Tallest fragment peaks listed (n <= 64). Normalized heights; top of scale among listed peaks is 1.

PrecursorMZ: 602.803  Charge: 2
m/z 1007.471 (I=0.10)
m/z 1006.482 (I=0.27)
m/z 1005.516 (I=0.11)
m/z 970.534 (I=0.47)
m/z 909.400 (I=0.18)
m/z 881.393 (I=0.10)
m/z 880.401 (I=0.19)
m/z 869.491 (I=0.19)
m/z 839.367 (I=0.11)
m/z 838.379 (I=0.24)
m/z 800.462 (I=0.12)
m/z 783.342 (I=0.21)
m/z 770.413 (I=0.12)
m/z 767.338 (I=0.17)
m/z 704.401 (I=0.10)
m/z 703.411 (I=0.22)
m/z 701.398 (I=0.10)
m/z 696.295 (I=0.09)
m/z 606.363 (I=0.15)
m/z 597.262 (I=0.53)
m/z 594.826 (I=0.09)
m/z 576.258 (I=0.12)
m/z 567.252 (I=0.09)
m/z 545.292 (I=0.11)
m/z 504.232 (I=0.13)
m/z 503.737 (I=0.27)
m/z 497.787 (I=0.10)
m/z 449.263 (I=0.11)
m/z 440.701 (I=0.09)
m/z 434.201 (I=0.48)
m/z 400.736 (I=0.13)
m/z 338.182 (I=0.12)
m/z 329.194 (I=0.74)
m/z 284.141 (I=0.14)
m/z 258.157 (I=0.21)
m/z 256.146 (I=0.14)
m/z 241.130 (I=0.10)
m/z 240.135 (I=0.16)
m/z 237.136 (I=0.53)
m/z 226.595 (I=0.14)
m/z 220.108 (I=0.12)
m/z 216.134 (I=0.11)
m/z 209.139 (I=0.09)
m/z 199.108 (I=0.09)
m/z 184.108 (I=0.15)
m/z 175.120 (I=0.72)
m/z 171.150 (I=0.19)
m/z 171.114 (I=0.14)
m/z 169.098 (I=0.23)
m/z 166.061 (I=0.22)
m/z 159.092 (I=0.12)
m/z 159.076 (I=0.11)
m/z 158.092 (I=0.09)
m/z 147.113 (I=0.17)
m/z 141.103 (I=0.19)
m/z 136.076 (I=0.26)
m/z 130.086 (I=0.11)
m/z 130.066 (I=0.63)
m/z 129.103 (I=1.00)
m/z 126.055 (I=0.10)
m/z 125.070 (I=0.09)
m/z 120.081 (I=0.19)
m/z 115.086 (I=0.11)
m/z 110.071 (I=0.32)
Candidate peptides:
* VVPAAAEMSSSR, probability 99%
Theoretical neutral mass: 1203.5918 Da
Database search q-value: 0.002
Neutral mass: 1203.591 Da
Residues whose order the peaks leave open: M8-S11
Labelled peaks: y1 at 175.120, y10 at 1006.482, y10++ at 503.737, y8 at 838.379, a2 at 171.150, y9 at 909.400, y7 at 767.338, y5 at 567.252, y6 at 696.295, y1-NH3 at 158.092

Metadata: The sample originates from Arabidopsis thaliana. Sample conditions: strain: Col-0; genotype: wild type; treatment: 15N metabolic labelling. The sample was digested using trypsin. Run on Orbitrap Exploris 240, fragmented with HCD.